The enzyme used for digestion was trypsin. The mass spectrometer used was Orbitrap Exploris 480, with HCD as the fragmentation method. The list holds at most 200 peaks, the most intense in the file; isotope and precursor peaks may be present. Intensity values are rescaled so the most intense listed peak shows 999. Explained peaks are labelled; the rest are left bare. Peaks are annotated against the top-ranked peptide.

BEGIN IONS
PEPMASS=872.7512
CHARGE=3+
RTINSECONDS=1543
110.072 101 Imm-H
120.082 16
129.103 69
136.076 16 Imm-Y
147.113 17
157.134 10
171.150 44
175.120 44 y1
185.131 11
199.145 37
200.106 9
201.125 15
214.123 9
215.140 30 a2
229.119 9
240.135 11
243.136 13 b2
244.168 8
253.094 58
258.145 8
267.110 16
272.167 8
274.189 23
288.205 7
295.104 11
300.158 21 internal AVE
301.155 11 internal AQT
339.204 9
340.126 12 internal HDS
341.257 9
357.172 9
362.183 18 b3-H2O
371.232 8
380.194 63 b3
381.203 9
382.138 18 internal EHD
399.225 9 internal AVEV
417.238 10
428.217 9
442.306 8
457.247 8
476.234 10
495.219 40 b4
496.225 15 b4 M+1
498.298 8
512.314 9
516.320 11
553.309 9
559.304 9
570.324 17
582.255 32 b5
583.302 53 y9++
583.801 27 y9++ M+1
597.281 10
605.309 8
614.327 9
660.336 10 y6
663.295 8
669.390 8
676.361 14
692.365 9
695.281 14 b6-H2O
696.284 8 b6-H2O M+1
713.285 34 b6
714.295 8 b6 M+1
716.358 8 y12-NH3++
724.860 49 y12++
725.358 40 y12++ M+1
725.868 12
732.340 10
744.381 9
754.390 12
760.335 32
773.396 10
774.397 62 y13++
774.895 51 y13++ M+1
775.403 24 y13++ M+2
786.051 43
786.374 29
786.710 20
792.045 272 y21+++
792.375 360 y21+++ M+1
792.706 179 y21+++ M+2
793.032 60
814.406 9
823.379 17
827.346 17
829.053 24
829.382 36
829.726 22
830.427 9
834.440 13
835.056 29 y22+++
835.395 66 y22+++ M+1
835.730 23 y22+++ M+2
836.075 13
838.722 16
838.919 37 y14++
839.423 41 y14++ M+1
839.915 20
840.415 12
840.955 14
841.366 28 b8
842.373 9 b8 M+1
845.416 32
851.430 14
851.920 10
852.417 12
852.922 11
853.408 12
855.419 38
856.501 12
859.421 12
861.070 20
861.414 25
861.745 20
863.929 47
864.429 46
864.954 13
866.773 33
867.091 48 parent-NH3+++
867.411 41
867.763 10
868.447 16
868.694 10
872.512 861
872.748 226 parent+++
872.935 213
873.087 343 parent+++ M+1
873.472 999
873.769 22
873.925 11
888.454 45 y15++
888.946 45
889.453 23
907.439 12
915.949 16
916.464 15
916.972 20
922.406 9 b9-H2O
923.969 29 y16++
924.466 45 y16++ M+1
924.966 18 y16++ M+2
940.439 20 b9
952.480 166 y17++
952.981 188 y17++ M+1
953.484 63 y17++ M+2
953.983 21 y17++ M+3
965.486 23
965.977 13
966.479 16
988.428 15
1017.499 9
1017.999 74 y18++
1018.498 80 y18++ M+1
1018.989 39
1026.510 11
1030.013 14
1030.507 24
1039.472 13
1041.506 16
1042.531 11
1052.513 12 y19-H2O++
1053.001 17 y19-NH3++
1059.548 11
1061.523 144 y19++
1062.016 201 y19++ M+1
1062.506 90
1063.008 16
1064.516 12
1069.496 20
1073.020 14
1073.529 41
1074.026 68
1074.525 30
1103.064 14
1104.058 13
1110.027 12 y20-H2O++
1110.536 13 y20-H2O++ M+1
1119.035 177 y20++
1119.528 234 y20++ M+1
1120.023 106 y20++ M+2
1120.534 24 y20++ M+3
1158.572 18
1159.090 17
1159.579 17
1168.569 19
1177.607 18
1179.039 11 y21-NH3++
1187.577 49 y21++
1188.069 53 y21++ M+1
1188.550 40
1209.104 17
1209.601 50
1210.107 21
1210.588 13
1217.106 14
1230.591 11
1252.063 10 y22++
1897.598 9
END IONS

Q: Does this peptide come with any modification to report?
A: Nope.

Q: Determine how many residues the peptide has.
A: 23 amino acid residues.

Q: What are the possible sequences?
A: IEHDSMGAVEVPADRYWGAQTQR
Confidence: 0.99
Runners-up: -